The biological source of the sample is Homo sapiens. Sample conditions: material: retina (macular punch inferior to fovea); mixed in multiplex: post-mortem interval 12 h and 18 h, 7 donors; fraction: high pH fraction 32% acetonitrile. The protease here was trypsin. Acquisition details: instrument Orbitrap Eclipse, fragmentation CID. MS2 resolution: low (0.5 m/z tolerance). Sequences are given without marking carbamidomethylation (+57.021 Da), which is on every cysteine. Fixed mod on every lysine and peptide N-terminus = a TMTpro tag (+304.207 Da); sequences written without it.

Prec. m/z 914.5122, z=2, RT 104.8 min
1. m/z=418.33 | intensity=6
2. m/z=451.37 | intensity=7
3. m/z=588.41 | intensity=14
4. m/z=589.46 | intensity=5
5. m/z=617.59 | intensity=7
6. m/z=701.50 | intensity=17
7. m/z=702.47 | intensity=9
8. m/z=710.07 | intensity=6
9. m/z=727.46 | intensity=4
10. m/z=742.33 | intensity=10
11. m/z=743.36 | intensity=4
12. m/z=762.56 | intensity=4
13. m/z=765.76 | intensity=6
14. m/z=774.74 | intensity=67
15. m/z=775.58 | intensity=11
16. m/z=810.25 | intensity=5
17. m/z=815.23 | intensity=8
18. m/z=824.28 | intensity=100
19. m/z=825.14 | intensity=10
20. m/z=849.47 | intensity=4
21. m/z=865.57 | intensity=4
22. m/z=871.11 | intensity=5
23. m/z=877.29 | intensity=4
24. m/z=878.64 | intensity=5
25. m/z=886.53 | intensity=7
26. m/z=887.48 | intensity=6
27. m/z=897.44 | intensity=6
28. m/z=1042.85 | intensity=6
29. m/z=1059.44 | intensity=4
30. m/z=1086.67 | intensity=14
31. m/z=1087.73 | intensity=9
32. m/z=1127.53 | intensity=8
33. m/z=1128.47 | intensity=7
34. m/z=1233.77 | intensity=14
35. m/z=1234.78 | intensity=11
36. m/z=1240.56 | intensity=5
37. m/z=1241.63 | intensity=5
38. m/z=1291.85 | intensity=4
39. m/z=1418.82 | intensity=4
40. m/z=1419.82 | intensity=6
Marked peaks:
  742.33 y6
  1127.53 y10
  1240.56 y11 +I
  418.33 b1 +I
  588.41 b3 +AV
  701.50 b4 +I
  886.53 b6 +GQ
  1086.67 b8 +SL
  1233.77 b9 +F
  1418.82 b11 +GQ
  589.46 b3 isotope
  702.47 b4 isotope
  743.36 y6 isotope
  1087.73 b8 isotope
  1234.78 b9 isotope
  1241.63 y11 isotope
Sequence: IAVIGQSLFGQEVY, 99%
Backbone bonds with an ion: 7 of 13 | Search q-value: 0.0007 | Cleavage: one end was not made by the enzyme | Order not shown by the fragments: A2-V3, G5-Q6, S7-L8, G10-Q11, E12-Y14